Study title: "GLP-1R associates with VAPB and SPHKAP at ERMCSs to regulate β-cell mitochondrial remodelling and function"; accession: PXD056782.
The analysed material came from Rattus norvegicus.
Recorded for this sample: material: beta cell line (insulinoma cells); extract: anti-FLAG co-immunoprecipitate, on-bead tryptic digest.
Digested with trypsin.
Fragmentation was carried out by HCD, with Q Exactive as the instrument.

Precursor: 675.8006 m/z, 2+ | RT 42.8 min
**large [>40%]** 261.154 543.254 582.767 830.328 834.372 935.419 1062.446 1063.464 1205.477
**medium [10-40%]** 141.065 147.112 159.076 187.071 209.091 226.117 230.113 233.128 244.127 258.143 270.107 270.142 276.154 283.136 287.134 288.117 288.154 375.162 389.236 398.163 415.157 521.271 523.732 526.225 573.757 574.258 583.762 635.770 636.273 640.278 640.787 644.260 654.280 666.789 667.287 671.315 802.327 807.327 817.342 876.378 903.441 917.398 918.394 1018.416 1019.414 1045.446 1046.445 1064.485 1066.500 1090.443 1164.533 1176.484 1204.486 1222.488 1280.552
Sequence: unidentified